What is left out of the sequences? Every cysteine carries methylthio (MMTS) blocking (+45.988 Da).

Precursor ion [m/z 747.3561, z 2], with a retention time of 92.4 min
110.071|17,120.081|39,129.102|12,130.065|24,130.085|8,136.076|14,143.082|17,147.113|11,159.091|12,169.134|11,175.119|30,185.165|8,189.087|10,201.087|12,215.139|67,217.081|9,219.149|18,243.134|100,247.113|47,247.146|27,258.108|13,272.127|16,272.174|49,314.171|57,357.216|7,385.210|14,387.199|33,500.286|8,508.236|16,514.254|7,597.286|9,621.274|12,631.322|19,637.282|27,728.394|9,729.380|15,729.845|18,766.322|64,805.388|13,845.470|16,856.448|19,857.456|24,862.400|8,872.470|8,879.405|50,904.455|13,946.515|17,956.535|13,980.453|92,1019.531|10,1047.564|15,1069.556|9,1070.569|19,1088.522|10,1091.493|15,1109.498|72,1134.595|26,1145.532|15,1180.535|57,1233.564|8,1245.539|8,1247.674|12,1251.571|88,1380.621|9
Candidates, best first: {"LEAAETLEECALR": 0.99}
Formula: C61H104N16O23S2
Calculated mass: 1492.6902 Da
Error: +5.0 ppm
Explained intensity: 54%
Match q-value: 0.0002
From protein: Kinesin light chain 4 (Klc4, Q5PQM2)
Residues: 480-492
Precursor neutral mass: 1492.698 Da
Fragment matches:
AA internal 143.082
y1 175.119
EA internal 201.087
a2 215.139
b2 243.134
EAA internal 272.127
b3 314.171
a4 357.216
b4 385.210
y4 508.236
b5 514.254
b6-H2O 597.286
y5 637.282
y6 766.322
y7 879.405
y8 980.453
y9-H2O 1091.493
y9 1109.498
y10 1180.535
y11-H2O 1233.564
y11 1251.571
y12 1380.621

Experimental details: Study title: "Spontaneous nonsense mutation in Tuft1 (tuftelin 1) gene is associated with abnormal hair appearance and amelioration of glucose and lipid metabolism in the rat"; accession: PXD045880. Sample organism: Rattus norvegicus. Sample conditions: strain: BXH6 recombinant inbred; material: liver; genotype: Tuft1 nonsense mutant. The peptides result from digestion with trypsin. Spectra were recorded on Orbitrap Exploris 480 using HCD fragmentation.